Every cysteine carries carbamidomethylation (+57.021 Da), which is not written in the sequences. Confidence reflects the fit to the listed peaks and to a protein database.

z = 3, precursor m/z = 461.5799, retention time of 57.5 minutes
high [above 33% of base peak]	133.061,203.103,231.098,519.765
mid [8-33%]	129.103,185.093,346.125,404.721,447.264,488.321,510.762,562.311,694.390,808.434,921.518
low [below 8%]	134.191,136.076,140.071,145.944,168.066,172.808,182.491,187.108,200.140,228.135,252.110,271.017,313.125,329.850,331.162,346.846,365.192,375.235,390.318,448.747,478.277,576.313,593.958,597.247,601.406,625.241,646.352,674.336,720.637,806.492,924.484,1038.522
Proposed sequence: TEDSKLIHNLVN
Estimated confidence: secure
Formula: C59H99N17O21; Monoisotopic mass: 1381.7201 Da; Backbone bonds with an ion: 7 of 11; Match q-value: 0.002; Order not fixed by the main ion series: T1-E2, S4-L6, I7-H8
Peak labels:
* 133.061 = y1
* 231.098 = b2
* 346.125 = b3
* 674.336 = b6
* 924.484 = b8
* 1038.522 = b9
* 519.765 = b9++
* 576.313 = b10++
* 510.762 = b9-H2O++
* 203.103 = a2
* 200.140 = internal-NL-CO
* 228.135 = internal-NL
* 252.110 = internal-HN
* 331.162 = internal-DSK
* 365.192 = internal-IHN
* 478.277 = internal-LIHN

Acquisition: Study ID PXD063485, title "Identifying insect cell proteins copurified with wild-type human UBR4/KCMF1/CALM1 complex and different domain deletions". The sample was obtained from Trichoplusia ni. The sample: strain: High Five cells; material: purified recombinant human UBR4/KCMF1/CALM1 complex with copurified insect proteins; extract: HisTrap affinity and size-exclusion purification. The protease used was Asp-N. Instrument and fragmentation method: Orbitrap Exploris 480, HCD.